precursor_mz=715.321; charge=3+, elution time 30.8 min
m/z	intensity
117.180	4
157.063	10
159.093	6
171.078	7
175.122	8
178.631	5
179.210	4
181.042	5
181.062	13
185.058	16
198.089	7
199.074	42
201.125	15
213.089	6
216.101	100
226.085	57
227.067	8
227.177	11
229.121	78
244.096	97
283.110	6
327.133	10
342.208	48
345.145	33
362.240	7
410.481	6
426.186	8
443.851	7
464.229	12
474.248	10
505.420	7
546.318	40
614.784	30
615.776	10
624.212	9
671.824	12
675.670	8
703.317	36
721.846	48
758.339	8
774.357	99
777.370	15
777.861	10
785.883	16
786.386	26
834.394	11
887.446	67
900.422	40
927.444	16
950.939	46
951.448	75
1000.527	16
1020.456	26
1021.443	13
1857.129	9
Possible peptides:
1. NETNN[+0.9840]QTIWDEHDNRTR | 55%
2. NETN[+0.9840]NQTIWDEHDNRTR | 25%
3. NETNNQ[+0.9840]TIWDEHDNRTR | 15%
These differ only in where the modification sits.
Organism: Homo sapiens
Fragment assignments (top candidate):
159.093	imm W
175.122	y1
216.101	a2
226.085	b2-18
227.067	b2-17
244.096	b2
327.133	b3-18
345.145	b3
464.229	y7^2+
546.318	y4
614.784	y9^2+
721.846	y11^2+
777.370	y12-17^2+
785.883	y12^2+
786.386	y12^2+ M+1
834.394	y13-18^2+
900.422	y14^2+
927.444	y7
950.939	y15^2+
951.448	y15^2+ M+1

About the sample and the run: Taxon: Homo sapiens. Protease: trypsin. How were the ions fragmented? By HCD.